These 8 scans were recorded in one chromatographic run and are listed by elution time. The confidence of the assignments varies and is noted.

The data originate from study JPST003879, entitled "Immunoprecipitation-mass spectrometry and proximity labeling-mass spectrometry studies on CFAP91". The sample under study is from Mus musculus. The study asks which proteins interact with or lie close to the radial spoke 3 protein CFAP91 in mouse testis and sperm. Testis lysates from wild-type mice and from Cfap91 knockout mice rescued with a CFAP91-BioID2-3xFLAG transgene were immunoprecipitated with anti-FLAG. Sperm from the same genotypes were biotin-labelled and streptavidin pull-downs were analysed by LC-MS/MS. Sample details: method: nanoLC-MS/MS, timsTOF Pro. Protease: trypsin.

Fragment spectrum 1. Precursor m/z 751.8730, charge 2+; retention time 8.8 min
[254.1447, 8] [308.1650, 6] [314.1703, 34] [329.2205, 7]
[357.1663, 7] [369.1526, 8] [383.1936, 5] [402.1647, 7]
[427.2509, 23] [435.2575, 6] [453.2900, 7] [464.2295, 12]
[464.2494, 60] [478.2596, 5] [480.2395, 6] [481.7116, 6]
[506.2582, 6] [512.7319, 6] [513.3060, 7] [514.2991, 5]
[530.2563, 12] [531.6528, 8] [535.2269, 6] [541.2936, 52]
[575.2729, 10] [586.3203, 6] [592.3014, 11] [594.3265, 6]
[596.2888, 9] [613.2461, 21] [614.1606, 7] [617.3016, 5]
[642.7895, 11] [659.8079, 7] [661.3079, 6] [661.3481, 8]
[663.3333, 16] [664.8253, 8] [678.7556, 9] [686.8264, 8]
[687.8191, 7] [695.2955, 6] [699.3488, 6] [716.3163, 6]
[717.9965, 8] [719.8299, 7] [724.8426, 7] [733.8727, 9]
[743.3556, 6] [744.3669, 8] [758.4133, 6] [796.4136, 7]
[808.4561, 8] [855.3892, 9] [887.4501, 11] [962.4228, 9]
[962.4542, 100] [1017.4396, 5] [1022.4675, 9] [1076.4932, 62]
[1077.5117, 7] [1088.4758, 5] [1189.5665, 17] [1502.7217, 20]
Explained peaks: no ion series assigned
Candidates: no reliable match

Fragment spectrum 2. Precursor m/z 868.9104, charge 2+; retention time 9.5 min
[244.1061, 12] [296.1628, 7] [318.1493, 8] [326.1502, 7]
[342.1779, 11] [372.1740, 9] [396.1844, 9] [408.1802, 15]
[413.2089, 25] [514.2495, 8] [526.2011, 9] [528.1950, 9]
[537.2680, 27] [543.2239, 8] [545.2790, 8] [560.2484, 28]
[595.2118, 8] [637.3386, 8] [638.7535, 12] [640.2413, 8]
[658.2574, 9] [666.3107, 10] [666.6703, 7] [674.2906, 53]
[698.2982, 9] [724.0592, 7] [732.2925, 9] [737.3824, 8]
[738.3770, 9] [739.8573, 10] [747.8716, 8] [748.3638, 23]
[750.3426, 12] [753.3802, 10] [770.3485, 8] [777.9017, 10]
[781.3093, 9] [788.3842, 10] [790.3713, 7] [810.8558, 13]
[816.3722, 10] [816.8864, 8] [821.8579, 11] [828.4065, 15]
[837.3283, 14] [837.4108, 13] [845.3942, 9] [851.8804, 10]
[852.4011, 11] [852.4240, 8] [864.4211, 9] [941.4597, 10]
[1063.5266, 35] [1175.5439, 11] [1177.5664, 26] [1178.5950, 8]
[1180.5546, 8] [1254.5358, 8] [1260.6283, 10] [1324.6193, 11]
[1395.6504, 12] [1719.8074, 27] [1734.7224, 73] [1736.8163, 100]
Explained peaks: y4 537.2680; y9 1063.5266; y10 +N 1177.5664; y11 +M(+15.99) 1324.6193; y12 +A 1395.6504; y13(2+) +V 747.8716; b3 +NQV 342.1779; b4 +A 413.2089; b5 +M(+15.99) 560.2484; b6 +N 674.2906; b4-NH3 396.1844; b5-NH3 543.2239; parent 1736.8163; internal-VAM(+15.99) 318.1493
Candidates:
#1 NQVAM(+15.99)NPTNTIFD(+57.02)AK (35%)

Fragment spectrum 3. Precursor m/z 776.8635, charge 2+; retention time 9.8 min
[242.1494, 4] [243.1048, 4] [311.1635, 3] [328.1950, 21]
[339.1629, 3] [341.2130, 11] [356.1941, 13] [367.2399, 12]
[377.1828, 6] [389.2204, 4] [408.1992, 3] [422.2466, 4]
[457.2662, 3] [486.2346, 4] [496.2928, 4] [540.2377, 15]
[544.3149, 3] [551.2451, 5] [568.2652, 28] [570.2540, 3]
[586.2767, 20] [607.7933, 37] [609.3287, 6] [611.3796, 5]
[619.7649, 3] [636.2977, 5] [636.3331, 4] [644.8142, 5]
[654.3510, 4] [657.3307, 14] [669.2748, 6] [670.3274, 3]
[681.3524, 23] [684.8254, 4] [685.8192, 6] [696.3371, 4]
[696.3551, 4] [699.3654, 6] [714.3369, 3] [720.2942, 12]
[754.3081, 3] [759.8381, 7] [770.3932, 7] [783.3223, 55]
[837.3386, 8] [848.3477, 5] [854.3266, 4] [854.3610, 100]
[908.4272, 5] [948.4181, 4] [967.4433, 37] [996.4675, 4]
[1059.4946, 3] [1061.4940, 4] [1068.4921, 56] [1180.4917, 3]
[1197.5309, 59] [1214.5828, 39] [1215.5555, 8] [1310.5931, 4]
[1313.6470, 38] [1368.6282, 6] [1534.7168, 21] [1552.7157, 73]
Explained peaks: y3 +SDR 377.1828; y4 +Y 540.2377; y5 +E 669.2748; y6 +N 783.3223; y7 +A 854.3610; y8 +I 967.4433; y9 +T 1068.4921; y10 +E 1197.5309; y11 +I 1310.5931; b3 +(+57.02)-AGG 243.1048; b4 +I 356.1941; b6 +ET 586.2767; b7 +I 699.3654; b8 +A 770.3932; y7-NH3 837.3386; y10-NH3 1180.4917; b6-H2O 568.2652; b7-H2O 681.3524; b10-NH3 996.4675; a4 328.1950; parent 1552.7157; internal-IETI 457.2662
Candidates:
#1 (+57.02)-AGGIETIANEYSDR (55%)

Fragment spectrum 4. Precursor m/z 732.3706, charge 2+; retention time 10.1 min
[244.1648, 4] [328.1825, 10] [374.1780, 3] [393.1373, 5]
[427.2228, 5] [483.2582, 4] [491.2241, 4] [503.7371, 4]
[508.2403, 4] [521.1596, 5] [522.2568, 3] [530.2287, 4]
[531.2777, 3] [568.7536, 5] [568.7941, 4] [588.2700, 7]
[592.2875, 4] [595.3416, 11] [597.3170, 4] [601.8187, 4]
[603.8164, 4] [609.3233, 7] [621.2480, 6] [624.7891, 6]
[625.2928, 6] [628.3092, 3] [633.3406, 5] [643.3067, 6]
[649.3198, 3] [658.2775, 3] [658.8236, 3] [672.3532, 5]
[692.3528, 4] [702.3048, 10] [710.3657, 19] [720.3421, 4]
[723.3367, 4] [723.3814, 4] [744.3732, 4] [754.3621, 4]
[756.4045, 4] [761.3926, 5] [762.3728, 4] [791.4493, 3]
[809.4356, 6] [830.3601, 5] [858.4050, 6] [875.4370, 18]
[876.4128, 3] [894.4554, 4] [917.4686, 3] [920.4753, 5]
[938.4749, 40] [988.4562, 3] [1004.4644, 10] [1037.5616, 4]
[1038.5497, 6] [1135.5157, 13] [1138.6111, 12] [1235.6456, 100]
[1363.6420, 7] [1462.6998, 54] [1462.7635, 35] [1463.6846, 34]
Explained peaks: y5 595.3416; y6 +D 710.3657; y7 +V 809.4356; y8 +E 938.4749; y9 +V 1037.5616; y10 +T 1138.6111; y11 +P 1235.6456; b7 754.3621; y6-H2O 692.3528; y8-H2O 920.4753; y11-H2O(2+) 609.3233; b5-H2O 508.2403; internal-VEV 328.1825
Candidates:
#1 (+57.02)-GNPTVEVDLYTAK (70%)

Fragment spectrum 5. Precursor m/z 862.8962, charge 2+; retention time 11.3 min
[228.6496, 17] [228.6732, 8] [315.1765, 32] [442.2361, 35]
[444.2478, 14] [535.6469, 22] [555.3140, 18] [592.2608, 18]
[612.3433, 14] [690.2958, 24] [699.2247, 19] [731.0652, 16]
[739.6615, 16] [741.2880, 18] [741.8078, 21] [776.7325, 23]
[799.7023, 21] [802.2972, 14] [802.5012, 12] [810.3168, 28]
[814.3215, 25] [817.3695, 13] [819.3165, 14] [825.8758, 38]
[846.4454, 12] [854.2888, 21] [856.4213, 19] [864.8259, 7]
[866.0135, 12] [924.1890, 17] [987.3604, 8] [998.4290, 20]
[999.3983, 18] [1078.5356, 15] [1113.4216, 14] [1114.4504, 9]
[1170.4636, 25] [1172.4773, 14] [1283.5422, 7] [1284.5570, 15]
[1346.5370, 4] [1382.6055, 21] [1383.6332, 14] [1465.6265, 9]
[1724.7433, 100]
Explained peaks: y6 592.2608; y9 +ENY 998.4290; y10 +D 1113.4216; y11 +G 1170.4636; y12 +I 1283.5422; y13 +V 1382.6055; b3 +(+57.02)-WVV 442.2361; b4 +I 555.3140; b5 +G 612.3433; b7 +DE 856.4213; a2 315.1765
Candidates:
#1 (+57.02)-WVVIGDENYGEGSSR (75%)

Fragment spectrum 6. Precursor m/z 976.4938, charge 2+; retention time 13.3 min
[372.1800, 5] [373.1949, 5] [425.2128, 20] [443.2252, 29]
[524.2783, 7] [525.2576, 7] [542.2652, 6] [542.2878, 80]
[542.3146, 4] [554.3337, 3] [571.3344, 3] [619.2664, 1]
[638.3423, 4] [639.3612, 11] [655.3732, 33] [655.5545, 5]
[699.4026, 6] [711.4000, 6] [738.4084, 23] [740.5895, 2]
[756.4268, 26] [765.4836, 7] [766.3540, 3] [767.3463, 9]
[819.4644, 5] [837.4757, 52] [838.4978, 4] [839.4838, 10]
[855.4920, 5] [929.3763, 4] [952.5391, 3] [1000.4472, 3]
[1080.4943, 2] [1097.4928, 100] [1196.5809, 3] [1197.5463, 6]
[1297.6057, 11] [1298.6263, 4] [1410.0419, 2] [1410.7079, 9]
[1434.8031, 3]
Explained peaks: y6 766.3540; y8 +AY 1000.4472; y9 +P 1097.4928; y10 +V 1196.5809; y11 +T 1297.6057; y12 +I 1410.7079; b4 443.2252; b5 +V 542.2878; b6 +I 655.3732; b7 +T 756.4268; b8 +V 855.4920; b9 +P 952.5391; y9-NH3 1080.4943; b4-H2O 425.2128; b5-H2O 524.2783; b5-NH3 525.2576; b6-NH3 638.3423; b7-H2O 738.4084; b8-H2O 837.4757
Candidates:
#1 (+57.02)-VQSAVITVPAYFNDSQR (40%)

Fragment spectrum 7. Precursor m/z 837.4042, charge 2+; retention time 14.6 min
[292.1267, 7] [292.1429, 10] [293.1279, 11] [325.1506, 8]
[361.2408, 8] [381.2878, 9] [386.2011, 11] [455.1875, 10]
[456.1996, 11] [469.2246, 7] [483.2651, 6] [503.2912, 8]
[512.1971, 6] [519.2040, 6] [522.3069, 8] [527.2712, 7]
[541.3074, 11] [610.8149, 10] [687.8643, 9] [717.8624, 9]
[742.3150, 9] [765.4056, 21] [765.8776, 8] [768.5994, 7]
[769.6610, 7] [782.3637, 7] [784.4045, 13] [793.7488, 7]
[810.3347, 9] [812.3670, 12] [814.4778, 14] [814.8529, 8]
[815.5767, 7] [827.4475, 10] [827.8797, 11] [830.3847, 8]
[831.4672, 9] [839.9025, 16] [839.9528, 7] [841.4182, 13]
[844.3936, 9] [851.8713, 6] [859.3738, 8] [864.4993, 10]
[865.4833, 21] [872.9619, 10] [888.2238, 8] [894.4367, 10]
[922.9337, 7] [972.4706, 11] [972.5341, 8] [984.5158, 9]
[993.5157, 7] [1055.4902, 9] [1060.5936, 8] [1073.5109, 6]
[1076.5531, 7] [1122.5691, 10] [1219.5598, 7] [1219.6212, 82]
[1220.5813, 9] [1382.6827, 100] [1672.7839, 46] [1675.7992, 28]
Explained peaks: y3 +LTK 361.2408; y7 765.4056; y8 +V 864.4993; y9 +E 993.5157; y10 +E 1122.5691; y11 +P 1219.6212; y12 +Y 1382.6827; b2 +(+57.02)-SF 292.1267; b3 +Y 455.1875; b6 +PEE 810.3347; internal-YPEE 519.2040
Candidates:
#1 (+57.02)-SFYPEEVSSMVLTK (60%)

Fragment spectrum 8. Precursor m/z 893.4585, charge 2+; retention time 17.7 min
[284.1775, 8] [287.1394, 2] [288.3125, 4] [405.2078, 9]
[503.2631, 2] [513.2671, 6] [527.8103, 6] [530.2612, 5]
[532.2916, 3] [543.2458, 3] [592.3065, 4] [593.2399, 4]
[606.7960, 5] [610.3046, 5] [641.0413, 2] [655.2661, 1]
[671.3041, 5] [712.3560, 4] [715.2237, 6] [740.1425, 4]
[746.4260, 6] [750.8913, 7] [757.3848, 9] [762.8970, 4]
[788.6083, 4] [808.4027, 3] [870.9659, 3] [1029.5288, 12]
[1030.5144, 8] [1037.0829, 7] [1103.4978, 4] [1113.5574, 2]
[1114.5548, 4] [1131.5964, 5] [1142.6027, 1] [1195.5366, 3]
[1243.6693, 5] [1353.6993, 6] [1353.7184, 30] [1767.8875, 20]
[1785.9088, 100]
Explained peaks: y5 543.2458; y9 1029.5288; y10 +L 1142.6027; y12 +PN 1353.7184; y13(2+) +F 750.8913; y14(2+) +D 808.4027; b5 530.2612; b7 +NL 757.3848; b11 1243.6693; b10-NH3 1113.5574; parent 1785.9088
Candidates:
#1 GLDFPNLPYLIDGSHK (90%)
Molecular formula: C83H124N20O24; Intensity explained: 53%; Bonds covered: 7 of 15; Residues whose order the peaks leave open: G1-L2, P8-I11, D12-K16